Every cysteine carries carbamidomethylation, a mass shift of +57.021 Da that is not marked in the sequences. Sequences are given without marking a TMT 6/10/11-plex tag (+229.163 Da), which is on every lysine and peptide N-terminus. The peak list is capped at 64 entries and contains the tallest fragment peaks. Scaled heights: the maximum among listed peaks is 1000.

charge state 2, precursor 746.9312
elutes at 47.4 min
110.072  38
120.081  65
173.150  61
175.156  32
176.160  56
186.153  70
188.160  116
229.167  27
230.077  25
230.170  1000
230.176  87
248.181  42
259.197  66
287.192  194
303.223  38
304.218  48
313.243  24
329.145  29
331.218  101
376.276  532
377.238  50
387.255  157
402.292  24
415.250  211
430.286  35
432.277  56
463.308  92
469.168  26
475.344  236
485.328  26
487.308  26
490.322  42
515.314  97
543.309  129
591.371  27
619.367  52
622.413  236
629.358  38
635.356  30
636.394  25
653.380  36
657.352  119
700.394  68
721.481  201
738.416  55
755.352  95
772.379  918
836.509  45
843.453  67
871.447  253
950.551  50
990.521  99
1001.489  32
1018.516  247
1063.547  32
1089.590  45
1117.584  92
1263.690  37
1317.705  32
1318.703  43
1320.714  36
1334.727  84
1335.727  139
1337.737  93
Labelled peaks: 120.081 (immonium F); 230.077 (internal-ND); 230.170 (tag ion); 259.197 (a1); 287.192 (b1); 329.145 (internal-NDV); 376.276 (y1); 387.255 (a2); 415.250 (b2); 475.344 (y2); 515.314 (a3); 543.309 (b3); 622.413 (y3); 629.358 (a4); 657.352 (b4); 721.481 (y4); 738.416 (parent-NH3++); 755.352 (b5-NH3); 772.379 (b5); 836.509 (y5); 843.453 (a6); 871.447 (b6); 950.551 (y6); 990.521 (a7); 1001.489 (b7-NH3); 1018.516 (b7); 1089.590 (a8); 1117.584 (b8)
Proposed peptides:
  GQQNDVFVK 0.99
Mods: only the fixed ones | Formula: C61[13C]8H111N15[15N]2O19 | Mass error: +1.8 ppm | Matched intensity: 74% | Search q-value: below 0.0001 | Observed mass: 1491.848 Da | Order not fixed by the main ion series: none

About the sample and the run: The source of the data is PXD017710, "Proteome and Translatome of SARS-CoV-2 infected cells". Sample species: Homo sapiens. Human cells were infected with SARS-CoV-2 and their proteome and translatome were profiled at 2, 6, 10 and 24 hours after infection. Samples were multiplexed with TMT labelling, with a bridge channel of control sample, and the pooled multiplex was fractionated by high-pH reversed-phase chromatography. Experimental condition: run type: fraction series; material: cells; fraction: 4. Proteins were cut into peptides with trypsin. Instrument: Q Exactive HF, HCD.